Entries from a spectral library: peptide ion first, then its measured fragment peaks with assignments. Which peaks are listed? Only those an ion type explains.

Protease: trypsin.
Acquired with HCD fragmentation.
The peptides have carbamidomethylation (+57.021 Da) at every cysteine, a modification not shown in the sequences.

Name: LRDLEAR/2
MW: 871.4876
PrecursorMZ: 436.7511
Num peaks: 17
158.092 18 y1-NH3
175.119 50 y1
229.129 13 y2-NH3
246.156 100 y2
253.166 29 b2-NH3
270.191 12 b2
368.193 7 b3-NH3
385.220 29 b3
428.239 14 precursor-NH3^2
488.285 26 y4
498.304 16 b4
599.352 33 a5
603.307 55 y5
627.346 97 b5
670.386 14 a6
698.385 20 b6
742.386 17 y6-NH3
Confidence in the match: 99%

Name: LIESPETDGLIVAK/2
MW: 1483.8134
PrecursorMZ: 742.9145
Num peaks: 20
147.112 10 y1
199.180 100 a2
218.150 12 y2
227.102 9 int. PE
227.175 50 b2
243.134 9 int. IE
317.219 8 y3
330.167 4 int. IES
356.218 15 b3
430.304 11 y4
443.179 11 int. ESPE
521.794 32 y10^2
600.409 21 y6
613.283 11 int. PETDGL
715.438 8 y7
816.482 16 y8
945.534 13 y9
1042.578 55 y10
1129.609 32 y11
1258.651 37 y12
Confidence in the match: 99%

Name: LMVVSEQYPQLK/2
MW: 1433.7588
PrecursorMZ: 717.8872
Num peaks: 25
147.112 6 y1
171.149 16 int. VV-CO
199.144 7 int. VV
203.121 6 int. MV-CO
217.137 66 a2
226.118 18 int. PQ
231.116 7 int. MV
245.132 94 b2
260.197 8 y2
339.202 15 int. PQL
344.200 33 b3
345.141 7 int. SEQ
371.230 5 y3-NH3
444.204 3 int. VSEQ
467.299 3 y4-H2O
485.308 100 y4
508.205 5 int. SEQY
648.370 23 y5
759.405 9 y6-NH3
776.427 9 y6
905.469 11 y7
975.472 4 y8-NH3
992.503 69 y8
1091.570 41 y9
1190.636 27 y10
Confidence in the match: 99%

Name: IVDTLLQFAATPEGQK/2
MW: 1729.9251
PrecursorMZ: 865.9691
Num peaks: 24
185.165 25 a2
213.160 15 b2
215.139 13 int. TL
217.082 19 int. DT
244.130 27 int. AAT
312.157 18 int. DTL-H2O
328.187 12 b3
330.167 17 int. DTL
332.194 19 y3
411.224 25 b4-H2O
412.183 7 int. PEGQ
429.236 19 b4
443.251 17 int. DTLL
514.325 7 a5
524.313 12 b5-H2O
542.322 21 b5
558.289 100 y5
659.339 27 y6
730.375 29 y7
801.408 38 y8
948.484 41 y9
1059.512 20 y10-NH3
1076.535 32 y10
1189.626 39 y11
Confidence in the match: 99%